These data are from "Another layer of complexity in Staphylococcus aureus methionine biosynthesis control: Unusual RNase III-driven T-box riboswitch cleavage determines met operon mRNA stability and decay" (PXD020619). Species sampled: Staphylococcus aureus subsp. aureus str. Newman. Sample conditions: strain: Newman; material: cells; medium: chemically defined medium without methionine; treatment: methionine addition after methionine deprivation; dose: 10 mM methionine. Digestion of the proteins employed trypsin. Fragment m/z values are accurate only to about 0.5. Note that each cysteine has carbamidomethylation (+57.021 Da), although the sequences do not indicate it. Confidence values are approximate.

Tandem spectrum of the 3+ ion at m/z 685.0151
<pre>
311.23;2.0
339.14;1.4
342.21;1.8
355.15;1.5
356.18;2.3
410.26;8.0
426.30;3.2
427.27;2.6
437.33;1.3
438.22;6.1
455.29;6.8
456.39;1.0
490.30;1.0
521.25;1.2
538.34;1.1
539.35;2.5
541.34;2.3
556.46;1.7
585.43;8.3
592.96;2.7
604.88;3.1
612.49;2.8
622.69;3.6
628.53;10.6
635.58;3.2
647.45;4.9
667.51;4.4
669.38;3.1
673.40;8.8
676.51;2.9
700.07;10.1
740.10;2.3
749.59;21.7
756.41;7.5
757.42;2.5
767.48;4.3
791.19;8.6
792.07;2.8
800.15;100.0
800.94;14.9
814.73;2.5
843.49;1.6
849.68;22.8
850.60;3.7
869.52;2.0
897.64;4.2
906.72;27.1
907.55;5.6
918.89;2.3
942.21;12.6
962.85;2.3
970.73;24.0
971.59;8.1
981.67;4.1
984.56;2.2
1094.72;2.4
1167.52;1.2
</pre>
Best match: LGANVTVNDGKDLSQDAHAK [99%]
Modified residues: none
Elemental formula: C85H141N27O32
Monoisotopic mass: 2052.0236 Da
Intensity explained: 70%
Bond coverage: 14 of 19
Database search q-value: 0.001
Source protein: UDP-N-acetylmuramoylalanine--D-glutamate ligase (murD, A6QG83)
Location: 31-50
Species: Staphylococcus aureus
Measured neutral mass: 2052.023 Da
Labelled peaks: y(4) (426.30) | y(5) (541.34) | y(6) (669.38) | y(7) (756.41) | y(9) (984.56) | y(11) 2+ (585.43) | y(13) 2+ (700.07) | y(14) 2+ (749.59) | y(15) 2+ (800.15) | y(16) 2+ (849.68) | y(17) 2+ (906.72) | y(18) 2+ (942.21) | y(18) 3+ (628.53) | y(19) 2+ (970.73) | b(4) (356.18) | b(5) (455.29) | b(12) 2+ (592.96) | b(5)-NH3 (438.22) | b(6)-NH3 (539.35) | y(15)-H2O 2+ or y(15)-NH3 2+ (791.19) | b(5) iso1 (456.39) | y(7) iso1 (757.42)